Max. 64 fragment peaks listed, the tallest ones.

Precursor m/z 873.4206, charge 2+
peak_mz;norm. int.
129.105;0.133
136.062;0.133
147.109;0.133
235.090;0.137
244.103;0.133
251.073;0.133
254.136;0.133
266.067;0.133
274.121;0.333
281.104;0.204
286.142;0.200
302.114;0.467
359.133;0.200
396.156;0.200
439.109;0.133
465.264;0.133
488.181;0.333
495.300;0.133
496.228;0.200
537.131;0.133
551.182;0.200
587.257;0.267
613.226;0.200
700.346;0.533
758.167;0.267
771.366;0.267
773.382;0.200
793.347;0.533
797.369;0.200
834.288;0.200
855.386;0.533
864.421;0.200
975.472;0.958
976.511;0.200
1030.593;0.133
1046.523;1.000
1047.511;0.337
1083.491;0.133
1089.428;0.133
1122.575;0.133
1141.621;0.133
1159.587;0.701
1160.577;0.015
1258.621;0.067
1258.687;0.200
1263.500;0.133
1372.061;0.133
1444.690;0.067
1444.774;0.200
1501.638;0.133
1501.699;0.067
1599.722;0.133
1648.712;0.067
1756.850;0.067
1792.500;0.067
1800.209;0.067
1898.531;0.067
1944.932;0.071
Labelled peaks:
m/z 975.472: y9
m/z 1046.523: y10
m/z 1159.587: y11
m/z 1258.687: y12
m/z 302.114: b2
m/z 359.133: b3
m/z 488.181: b4
m/z 587.257: b5
m/z 771.366: b7
m/z 1599.722: b15
m/z 274.121: a2
m/z 864.421: p-H2O²⁺
m/z 286.142: int(GEV)
Possible sequences:
1) DWGEVLASDNQDGLVK (confidence 90%)
Mods: none
Mass error: -0.1 ppm
Share of listed intensity explained: 41%
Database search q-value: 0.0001
Order not fixed by the main ion series: D1-W2, S8-V15

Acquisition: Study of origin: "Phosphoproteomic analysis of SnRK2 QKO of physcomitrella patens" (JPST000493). Protein digestion was performed with trypsin. Instrument = TripleTOF 5600.